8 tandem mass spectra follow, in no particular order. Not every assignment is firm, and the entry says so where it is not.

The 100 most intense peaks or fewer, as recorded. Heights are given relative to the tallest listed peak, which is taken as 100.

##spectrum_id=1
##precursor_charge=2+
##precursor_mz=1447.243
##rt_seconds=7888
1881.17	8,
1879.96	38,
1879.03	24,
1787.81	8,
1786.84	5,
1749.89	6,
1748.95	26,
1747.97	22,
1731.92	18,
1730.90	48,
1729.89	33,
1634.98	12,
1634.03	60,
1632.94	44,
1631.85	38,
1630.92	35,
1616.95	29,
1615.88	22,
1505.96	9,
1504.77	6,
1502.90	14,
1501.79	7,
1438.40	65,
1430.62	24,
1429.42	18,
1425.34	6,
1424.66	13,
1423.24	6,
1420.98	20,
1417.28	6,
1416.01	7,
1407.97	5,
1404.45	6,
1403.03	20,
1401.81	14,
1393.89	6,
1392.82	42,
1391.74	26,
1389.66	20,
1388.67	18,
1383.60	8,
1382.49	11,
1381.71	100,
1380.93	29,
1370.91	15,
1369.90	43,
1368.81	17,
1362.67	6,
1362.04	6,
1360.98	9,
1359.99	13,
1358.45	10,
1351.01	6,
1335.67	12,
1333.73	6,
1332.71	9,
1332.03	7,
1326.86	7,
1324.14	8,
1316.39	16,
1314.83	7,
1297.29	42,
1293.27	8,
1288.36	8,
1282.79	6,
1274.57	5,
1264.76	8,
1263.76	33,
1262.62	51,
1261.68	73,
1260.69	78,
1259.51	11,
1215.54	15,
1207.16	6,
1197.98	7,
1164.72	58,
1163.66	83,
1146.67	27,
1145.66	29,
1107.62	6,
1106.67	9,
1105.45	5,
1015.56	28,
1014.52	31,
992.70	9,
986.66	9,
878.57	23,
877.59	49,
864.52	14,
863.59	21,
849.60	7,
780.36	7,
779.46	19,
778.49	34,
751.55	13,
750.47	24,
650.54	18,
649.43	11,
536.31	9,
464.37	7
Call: (tmt)-AYWQVHMDQLEVGNELTLC(cam)K(tmt) picked at isotope +1
Reliability: probable, 95%
PTMs: a TMT 6/10/11-plex tag on the N-terminus, carbamidomethylation on C19 and a TMT 6/10/11-plex tag on K20
Bond coverage: 17 of 19
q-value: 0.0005
Fragment annotation: [(1163.66, "y8"), (1260.69, "b8"), (1261.68, "b8+i"), (1164.72, "y8+i"), (877.59, "b5"), (1730.90, "y13-17"), (1632.94, "y12"), (1631.85, "b11+i"), (1630.92, "b11"), (778.49, "b4"), (1729.89, "b12"), (1014.52, "b6"), (1145.66, "b7"), (1391.74, "y10"), (1748.95, "y13+i"), (1879.03, "y14"), (750.47, "y4"), (878.57, "b5+i"), (1747.97, "y13"), (1615.88, "y12-17"), (863.59, "y5"), (779.46, "b4+i"), (650.54, "b3"), (1731.92, "y13-17+i"), (1388.67, "b9"), (864.52, "y5+i"), (751.55, "y4+i"), (649.43, "y3"), (536.31, "y2"), (992.70, "y6"), (1106.67, "y7"), (986.66, "a6"), (849.60, "a5"), (464.37, "b2"), (1501.79, "b10"), (1504.77, "y11"), (1107.62, "y7+i"), (1786.84, "b13")]

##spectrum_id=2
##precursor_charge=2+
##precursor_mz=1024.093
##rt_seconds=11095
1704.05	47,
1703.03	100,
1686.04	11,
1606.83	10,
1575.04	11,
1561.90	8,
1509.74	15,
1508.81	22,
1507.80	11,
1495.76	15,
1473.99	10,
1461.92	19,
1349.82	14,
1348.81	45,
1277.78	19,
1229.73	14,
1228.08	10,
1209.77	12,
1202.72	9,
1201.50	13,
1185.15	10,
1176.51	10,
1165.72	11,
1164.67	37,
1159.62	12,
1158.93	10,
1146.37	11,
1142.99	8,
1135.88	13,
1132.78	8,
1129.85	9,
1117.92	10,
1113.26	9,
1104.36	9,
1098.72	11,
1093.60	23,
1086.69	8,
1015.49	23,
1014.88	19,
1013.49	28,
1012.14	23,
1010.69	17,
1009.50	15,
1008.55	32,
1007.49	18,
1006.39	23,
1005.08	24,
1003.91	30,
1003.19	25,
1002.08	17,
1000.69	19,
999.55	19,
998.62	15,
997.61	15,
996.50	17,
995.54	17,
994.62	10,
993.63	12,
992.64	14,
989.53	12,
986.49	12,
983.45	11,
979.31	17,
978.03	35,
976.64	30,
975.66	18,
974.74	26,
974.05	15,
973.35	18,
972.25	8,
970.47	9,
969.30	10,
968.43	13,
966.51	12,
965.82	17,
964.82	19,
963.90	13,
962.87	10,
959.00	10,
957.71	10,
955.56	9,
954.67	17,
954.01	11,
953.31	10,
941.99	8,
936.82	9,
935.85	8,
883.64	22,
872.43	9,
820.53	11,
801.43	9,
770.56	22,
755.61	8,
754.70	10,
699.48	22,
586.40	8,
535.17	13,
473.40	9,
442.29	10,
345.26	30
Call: (tmt)-N(deam)QLLAIASSVFVASQLR
Reliability: secure, 98%
PTMs: a TMT 6/10/11-plex tag on the N-terminus and deamidation on N1
Bond coverage: 9 of 16
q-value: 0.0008
Taxon: Mus musculus
Fragment annotation: [(1703.03, "y16"), (1704.05, "y16+i"), (1348.81, "y13"), (1164.67, "y11"), (345.26, "b1"), (1093.60, "y10"), (770.56, "b5"), (699.48, "b4"), (883.64, "b6"), (1461.92, "y14"), (1277.78, "y12"), (954.67, "b7"), (1349.82, "y13+i"), (1209.77, "b10-18"), (1575.04, "y15"), (820.53, "y7"), (1686.04, "y16-17"), (1165.72, "y11+i"), (1473.99, "b12"), (955.56, "b7+i"), (473.40, "b2"), (586.40, "b3")]

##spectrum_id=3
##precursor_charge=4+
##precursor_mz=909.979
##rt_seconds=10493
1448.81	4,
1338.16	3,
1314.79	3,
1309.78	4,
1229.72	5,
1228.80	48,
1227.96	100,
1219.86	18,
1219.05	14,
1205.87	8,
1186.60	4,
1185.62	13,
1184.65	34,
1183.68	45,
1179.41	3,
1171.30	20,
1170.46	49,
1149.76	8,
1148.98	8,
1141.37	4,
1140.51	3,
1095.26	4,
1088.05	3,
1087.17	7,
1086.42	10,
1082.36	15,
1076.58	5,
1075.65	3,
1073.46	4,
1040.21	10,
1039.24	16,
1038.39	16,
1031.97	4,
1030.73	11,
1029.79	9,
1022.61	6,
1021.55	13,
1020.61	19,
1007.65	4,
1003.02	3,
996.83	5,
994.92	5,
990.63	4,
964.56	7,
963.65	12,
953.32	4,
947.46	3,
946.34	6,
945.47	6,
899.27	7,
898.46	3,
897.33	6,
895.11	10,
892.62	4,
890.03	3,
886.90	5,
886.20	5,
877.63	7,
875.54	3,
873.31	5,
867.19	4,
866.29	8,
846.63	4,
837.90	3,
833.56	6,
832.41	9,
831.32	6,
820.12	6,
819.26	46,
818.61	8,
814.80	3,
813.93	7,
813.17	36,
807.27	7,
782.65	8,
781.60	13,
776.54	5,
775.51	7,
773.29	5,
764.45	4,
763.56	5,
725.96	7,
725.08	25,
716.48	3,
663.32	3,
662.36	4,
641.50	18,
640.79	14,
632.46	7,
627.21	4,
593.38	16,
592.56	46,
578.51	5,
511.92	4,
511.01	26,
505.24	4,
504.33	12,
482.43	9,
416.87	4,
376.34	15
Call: (tmt)-FDGILGMGYP(ox)H(ox)ISVNNVLPVFDNLMQQK(tmt)
Reliability: outside chance, 35%
Other candidates: (tmt)-FDGILGMGYPH(ox)ISVNNVLPVFDNLM(ox)QQK(tmt) (outside chance, 25%); (tmt)-FDGILGMGYPH(ox)ISVNNVLP(ox)VFDNLMQQK(tmt) (outside chance, 5%)
Too few site-determining ions to place the modification firmly.
Fragment annotation (top candidate): [(1227.96, "y19(2+)"), (819.26, "y19(3+)"), (592.56, "b9(2+)"), (1183.68, "b9"), (1184.65, "b9+i"), (511.01, "b8(2+)"), (725.08, "y10(2+)"), (1020.61, "b8"), (1038.39, "y16(2+) or b17(2+)"), (376.34, "y1"), (1021.55, "b8+i"), (963.65, "b7"), (504.33, "y2"), (832.41, "b6"), (482.43, "b7(2+)"), (632.46, "y3"), (964.56, "b7+i"), (775.51, "b5"), (833.56, "b6+i"), (763.56, "y4"), (1448.81, "y10"), (990.63, "y6"), (505.24, "y2+i"), (662.36, "b4")]

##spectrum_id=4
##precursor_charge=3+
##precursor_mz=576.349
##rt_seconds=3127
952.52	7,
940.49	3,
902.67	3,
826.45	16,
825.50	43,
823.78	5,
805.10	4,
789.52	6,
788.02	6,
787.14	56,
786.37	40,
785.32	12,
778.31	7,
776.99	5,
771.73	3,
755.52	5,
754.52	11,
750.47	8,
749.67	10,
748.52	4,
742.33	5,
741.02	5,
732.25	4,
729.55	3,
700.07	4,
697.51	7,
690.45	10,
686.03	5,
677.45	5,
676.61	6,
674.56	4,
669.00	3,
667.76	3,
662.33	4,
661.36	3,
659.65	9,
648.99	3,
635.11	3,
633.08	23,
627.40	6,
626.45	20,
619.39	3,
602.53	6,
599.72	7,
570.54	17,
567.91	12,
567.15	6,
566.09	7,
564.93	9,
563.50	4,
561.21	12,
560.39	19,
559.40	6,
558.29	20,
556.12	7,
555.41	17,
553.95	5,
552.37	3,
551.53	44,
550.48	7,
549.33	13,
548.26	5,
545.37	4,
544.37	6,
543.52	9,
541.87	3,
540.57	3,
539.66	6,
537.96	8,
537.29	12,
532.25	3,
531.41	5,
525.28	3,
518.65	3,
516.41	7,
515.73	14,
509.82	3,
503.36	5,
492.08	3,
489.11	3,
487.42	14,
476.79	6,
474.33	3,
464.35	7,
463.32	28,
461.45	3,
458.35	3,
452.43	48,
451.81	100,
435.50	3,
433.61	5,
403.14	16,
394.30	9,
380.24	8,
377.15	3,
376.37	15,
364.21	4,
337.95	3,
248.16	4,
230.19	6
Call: (tmt)-K(tmt)SLN(deam)AGAYSK(tmt)
Reliability: secure, 99%
PTMs: a TMT 6/10/11-plex tag on the N-terminus, a TMT 6/10/11-plex tag on K1, deamidation on N4 and a TMT 6/10/11-plex tag on K10
Bond coverage: 8 of 9
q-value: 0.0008
Taxon: Mus musculus
Fragment annotation: [(451.81, "b4(2+)"), (551.53, "b7(2+)"), (825.50, "y6"), (463.32, "y2"), (633.08, "b8(2+)"), (626.45, "y3"), (570.54, "precursor-18(3+)"), (826.45, "y6+i"), (376.37, "y1"), (515.73, "b6(2+)"), (487.42, "b5(2+)"), (754.52, "y5"), (394.30, "b3(2+)"), (464.35, "y2+i"), (697.51, "y4"), (627.40, "y3+i"), (755.52, "y5+i"), (674.56, "b2"), (940.49, "y7"), (902.67, "b4")]

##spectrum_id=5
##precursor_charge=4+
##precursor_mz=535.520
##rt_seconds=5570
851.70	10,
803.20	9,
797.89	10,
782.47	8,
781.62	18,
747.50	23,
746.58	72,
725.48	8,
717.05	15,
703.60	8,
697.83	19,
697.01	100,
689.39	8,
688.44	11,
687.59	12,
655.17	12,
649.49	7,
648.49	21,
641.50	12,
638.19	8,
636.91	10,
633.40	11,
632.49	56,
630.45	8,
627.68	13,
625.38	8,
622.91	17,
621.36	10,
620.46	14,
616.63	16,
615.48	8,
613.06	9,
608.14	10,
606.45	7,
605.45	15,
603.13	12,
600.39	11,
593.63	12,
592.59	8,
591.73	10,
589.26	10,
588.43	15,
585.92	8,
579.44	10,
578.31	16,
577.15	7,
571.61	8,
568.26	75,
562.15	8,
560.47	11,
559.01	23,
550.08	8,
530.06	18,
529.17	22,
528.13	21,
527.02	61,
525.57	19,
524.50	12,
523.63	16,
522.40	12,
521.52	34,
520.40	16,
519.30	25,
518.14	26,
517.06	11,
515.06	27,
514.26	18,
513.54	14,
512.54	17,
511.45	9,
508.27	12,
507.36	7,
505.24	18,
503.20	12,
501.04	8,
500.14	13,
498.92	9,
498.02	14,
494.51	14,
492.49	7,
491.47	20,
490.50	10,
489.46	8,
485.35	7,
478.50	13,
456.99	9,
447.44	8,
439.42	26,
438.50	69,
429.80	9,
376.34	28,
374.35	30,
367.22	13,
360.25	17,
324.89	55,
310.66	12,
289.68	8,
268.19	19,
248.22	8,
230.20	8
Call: (tmt)-HAPLVEFEEEESDK(tmt) + a sodium ion in place of a proton (+21.982 Da) (site open)
Reliability: probable, 90%
Taxon: Mus musculus
Fragment annotation: [(697.01, "y9(2+)"), (746.58, "y10(2+)"), (632.49, "y8(2+)"), (324.89, "b4(2+)"), (374.35, "b5(2+)"), (376.34, "y1"), (559.01, "y7(2+)"), (648.49, "b4"), (491.47, "y2"), (781.62, "b11(2+)"), (512.54, "b7(2+)"), (578.31, "y3"), (717.05, "b10(2+)"), (367.22, "b1"), (641.50, "b9(2+)"), (851.70, "y12(2+)"), (803.20, "y11(2+)"), (630.45, "b4-18"), (492.49, "y2+i"), (507.36, "a3"), (649.49, "b4+i")]

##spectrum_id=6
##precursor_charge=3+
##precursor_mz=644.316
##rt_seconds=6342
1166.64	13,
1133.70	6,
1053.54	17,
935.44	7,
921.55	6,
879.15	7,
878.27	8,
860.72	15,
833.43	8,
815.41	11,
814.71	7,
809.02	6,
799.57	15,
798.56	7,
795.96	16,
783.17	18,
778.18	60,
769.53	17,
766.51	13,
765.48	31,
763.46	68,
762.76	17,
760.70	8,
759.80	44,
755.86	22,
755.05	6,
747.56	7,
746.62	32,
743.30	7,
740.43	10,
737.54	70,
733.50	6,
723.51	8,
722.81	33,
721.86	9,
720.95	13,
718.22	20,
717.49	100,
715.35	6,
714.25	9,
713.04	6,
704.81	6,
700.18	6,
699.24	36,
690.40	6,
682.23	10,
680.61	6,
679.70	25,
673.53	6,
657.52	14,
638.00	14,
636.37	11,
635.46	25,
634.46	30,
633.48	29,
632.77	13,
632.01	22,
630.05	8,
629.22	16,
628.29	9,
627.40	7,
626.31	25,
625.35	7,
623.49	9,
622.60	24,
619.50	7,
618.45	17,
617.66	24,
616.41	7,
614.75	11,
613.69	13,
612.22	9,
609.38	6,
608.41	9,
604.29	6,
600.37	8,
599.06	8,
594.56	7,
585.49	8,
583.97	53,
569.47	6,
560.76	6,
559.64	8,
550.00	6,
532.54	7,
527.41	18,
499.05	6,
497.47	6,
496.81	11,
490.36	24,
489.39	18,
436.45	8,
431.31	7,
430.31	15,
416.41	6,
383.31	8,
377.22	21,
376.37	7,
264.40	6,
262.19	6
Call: (tmt)-GDQSTDYGIFQIN(deam)SR
Reliability: uncertain, 50%
Other candidates: (tmt)-GDQSTDYGIFQ(deam)INSR (uncertain, 45%)
Too few site-determining ions to place the modification firmly.
Taxon: Mus musculus
Fragment annotation (top candidate): [(778.18, "b12(2+)"), (583.97, "b9(2+)"), (765.48, "y6"), (490.36, "y4"), (377.22, "y3"), (527.41, "b8(2+)"), (1053.54, "b8"), (657.52, "b10(2+)"), (1166.64, "b9"), (766.51, "y6+i"), (815.41, "b6-18"), (383.31, "y6(2+)"), (833.43, "b6"), (262.19, "y2"), (550.00, "y9(2+)"), (690.40, "a5")]

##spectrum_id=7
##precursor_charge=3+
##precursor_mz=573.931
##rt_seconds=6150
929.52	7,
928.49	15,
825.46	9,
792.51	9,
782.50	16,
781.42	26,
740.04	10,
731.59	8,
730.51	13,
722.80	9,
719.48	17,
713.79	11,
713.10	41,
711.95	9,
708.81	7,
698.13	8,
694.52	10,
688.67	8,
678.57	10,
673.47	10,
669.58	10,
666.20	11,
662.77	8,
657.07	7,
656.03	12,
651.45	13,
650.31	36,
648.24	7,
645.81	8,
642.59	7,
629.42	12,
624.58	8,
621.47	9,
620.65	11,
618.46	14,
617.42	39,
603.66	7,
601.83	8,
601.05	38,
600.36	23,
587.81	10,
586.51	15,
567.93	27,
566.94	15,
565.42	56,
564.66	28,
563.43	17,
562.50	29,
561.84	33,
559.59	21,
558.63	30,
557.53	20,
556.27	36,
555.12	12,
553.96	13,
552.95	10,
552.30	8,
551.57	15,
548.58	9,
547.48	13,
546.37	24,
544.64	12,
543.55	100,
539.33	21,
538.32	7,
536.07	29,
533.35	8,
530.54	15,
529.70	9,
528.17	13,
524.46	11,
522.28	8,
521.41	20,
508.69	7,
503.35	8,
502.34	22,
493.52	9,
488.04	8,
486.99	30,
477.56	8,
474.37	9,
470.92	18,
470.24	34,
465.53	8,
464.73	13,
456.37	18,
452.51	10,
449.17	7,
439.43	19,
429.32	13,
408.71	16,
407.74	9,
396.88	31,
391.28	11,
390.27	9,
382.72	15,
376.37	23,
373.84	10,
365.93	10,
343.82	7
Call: (tmt)-HN(deam)FYFMEMNTR
Reliability: probable, 95%
PTMs: a TMT 6/10/11-plex tag on the N-terminus and deamidation on N2
Bond coverage: 6 of 10
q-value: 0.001
Taxon: Mus musculus
Fragment annotation: [(650.31, "y5"), (470.24, "b5(2+)"), (396.88, "b4(2+)"), (536.07, "b6(2+)"), (781.42, "y6"), (546.37, "y8(2+)"), (600.36, "b7(2+)"), (521.41, "y4"), (782.50, "y6+i"), (928.49, "y7"), (464.73, "y7(2+)"), (651.45, "y5+i"), (629.42, "b3"), (391.28, "y6(2+)"), (792.51, "b4"), (390.27, "y3"), (522.28, "y4+i"), (929.52, "y7+i")]

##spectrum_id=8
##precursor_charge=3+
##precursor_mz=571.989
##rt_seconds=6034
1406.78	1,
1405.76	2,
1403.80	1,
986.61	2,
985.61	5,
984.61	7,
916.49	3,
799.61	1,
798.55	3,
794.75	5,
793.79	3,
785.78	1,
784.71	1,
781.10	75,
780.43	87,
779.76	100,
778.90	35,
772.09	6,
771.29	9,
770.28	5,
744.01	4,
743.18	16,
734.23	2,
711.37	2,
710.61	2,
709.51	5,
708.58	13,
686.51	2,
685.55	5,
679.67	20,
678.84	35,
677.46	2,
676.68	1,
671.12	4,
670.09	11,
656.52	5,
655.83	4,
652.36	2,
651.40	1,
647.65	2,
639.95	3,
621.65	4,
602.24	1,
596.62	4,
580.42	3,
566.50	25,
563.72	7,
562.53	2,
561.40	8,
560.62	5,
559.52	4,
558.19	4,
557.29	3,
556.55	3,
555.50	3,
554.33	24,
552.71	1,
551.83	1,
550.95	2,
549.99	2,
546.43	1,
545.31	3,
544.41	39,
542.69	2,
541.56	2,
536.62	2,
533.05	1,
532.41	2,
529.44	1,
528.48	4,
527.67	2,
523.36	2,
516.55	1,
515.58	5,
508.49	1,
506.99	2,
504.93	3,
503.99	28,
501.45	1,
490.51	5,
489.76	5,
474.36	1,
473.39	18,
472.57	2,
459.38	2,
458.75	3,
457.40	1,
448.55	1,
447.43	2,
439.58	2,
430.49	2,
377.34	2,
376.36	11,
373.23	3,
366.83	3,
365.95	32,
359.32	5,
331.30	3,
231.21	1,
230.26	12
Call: (tmt)-ENVLIGEGAGFK(tmt), carrying a sodium ion in place of a proton (+21.982 Da) at an undetermined site
Reliability: probable, 90%
Taxon: Mus musculus
Fragment annotation: [(544.41, "a3"), (678.84, "y11(2+)"), (503.99, "b7(2+)"), (554.33, "b3-18"), (473.39, "b2"), (708.58, "y5"), (376.36, "y1"), (670.09, "b11(2+)"), (709.51, "y5+i"), (515.58, "y8(2+)"), (685.55, "b4"), (596.62, "b10(2+)"), (621.65, "y10(2+)"), (798.55, "b5"), (916.49, "y7"), (458.75, "y7(2+)"), (331.30, "a1"), (555.50, "b3-18+i"), (580.42, "y3"), (686.51, "b4+i"), (532.41, "b8(2+)"), (377.34, "y1+i"), (799.61, "b5+i"), (474.36, "b2+i")]

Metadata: Sampled organism(s): Mus musculus. Recorded for this sample: strain: RAW 264.7; material: macrophage cells; extract: streptavidin enrichment of probe-crosslinked proteins. Peptides were produced with trypsin as the protease. For these spectra the fragmentation method was CID. MS2 resolution: low (0.5 m/z tolerance).